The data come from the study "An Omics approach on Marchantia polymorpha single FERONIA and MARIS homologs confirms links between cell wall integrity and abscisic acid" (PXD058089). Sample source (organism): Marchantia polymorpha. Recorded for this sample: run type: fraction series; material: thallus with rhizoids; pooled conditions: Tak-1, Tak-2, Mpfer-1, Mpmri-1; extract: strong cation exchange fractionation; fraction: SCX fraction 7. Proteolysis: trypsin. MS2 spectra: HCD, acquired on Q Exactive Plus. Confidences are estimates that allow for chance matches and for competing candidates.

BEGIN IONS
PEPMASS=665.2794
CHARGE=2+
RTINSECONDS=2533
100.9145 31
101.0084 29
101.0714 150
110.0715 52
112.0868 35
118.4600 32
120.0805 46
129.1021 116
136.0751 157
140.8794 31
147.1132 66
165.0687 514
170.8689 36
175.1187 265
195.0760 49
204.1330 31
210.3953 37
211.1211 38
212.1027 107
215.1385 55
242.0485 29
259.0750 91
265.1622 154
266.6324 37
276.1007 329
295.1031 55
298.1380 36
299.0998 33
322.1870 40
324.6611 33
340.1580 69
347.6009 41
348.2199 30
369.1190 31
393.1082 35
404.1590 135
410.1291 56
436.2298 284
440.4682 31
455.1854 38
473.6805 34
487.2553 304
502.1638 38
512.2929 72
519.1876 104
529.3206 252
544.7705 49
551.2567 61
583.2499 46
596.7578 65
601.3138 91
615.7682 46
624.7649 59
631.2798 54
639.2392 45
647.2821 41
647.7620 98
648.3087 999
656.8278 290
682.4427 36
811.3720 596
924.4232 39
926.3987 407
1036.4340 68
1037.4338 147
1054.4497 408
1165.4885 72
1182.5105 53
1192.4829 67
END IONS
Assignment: M[Oxidation]QQDYPDNFR [very strong]
Chemical formula: C56H80N16O20S | Precursor error: -1.0 ppm | Share of listed intensity explained: 59% | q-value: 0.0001 | Neutral mass: 1328.544 Da | Order taken from the database: none
Annotated peaks: 175.1187 (y1 +R), 322.1870 (y2 +F), 436.2298 (y3 +N), 551.2567 (y4 +D), 648.3087 (y5 +P), 324.6611 (y5^2+), 811.3720 (y6 +Y), 926.3987 (y7 +D), 1054.4497 (y8 +Q), 1182.5105 (y9 +Q), 276.1007 (b2 +M[Oxidation]Q), 404.1590 (b3 +Q), 519.1876 (b4 +D), 631.2798 (y5-NH3), 455.1854 (y7-NH3^2+), 1037.4338 (y8-NH3), 1165.4885 (y9-NH3), 583.2499 (y9-NH3^2+), 212.1027 (b2-CH4SO), 259.0750 (b2-NH3), 340.1580 (b3-CH4SO), 502.1638 (b4-NH3), 101.0714 (Q immonium), 112.0868 (R-NH3 immonium), 120.0805 (F immonium), 136.0751 (Y immonium)